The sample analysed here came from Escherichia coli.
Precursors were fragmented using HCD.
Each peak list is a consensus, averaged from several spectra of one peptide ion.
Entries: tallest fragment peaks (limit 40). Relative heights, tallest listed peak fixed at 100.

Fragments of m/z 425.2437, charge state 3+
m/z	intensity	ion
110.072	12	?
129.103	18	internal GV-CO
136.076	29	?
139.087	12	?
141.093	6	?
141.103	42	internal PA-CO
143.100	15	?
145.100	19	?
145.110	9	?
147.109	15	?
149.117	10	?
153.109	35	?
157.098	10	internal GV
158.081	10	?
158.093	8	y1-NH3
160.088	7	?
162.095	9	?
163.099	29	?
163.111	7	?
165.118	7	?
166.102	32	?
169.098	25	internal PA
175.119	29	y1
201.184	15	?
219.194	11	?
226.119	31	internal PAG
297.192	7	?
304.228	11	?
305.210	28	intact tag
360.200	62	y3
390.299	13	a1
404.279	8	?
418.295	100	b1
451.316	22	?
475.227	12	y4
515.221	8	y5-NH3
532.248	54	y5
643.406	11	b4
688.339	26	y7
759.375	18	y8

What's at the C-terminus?
Residue: arginine (R).

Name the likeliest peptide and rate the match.
#1 [iTRAQ8plex]-IPAGVGN[Deamidated]GQR | 0.99

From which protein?
Curved DNA-binding protein (cbpA, P36659), residues 164 to 173.

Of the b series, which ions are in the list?
b1 and b4.

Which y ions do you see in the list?
y1, y3, y4, y5, y7 and y8.